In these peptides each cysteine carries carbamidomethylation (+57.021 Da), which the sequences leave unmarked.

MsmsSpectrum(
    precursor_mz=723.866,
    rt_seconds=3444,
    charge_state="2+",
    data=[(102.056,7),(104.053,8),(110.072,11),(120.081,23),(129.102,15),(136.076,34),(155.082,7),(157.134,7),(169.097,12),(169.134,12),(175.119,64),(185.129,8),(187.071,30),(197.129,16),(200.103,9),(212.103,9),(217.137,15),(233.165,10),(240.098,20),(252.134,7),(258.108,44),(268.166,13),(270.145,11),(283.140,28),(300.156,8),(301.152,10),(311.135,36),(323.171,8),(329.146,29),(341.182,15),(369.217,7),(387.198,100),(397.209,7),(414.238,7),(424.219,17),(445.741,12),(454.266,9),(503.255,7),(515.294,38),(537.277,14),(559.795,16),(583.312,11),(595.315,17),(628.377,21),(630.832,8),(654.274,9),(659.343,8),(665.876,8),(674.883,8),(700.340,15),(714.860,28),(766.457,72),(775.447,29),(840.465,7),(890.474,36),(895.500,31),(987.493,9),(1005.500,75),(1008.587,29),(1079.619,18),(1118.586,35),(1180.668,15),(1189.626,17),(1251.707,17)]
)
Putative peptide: EGAALDDFLKPDR
Estimated confidence: near certain
Mods: none
Monoisotopic mass: 1445.7151 Da
Cleavages seen: 11 of 12
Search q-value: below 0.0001
Protein match: UDP-glucose 6-dehydrogenase (MXAN_1048, Q1DDG4)
Organism: Myxococcus xanthus
Measured neutral mass: 1445.717 Da
What each peak is:
* 175.119 = y(1)
* 387.198 = y(3)
* 515.294 = y(4)
* 628.377 = y(5)
* 775.447 = y(6)
* 890.474 = y(7)
* 445.741 = y(7)++
* 1005.500 = y(8)
* 503.255 = y(8)++
* 1118.586 = y(9)
* 559.795 = y(9)++
* 1189.626 = y(10)
* 595.315 = y(10)++
* 630.832 = y(11)++
* 659.343 = y(12)++
* 187.071 = b(2)
* 258.108 = b(3)
* 329.146 = b(4)
* 987.493 = y(8)-H2O
* 240.098 = b(3)-H2O
* 311.135 = b(4)-H2O
* 424.219 = b(5)-H2O
* 654.274 = b(7)-H2O
* 102.056 = a(1)
* 301.152 = a(4)
* 714.860 = parent-H2O++
* 157.134 = internal AL-CO
* 185.129 = internal AL
* 200.103 = internal GAA
* 300.156 = internal ALD
* 341.182 = internal KPD
* 454.266 = internal LKPD
* 120.081 = imm(F)
Probable co-eluting peptide: VPATALEPLGVQPR (2+), giving b(2) 197.129, b(3) 268.166, y(7) 766.457, y(8) 895.500, y(9) 1008.587, y(10) 1079.619, y(11) 1180.668, y(12) 1251.707

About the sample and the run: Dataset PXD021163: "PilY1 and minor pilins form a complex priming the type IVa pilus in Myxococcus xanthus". This sample is of Myxococcus xanthus DK 1622 origin. The sample: strain: DK1622 derivative. Digestion of the proteins employed trypsin. Analysis was carried out on Q Exactive.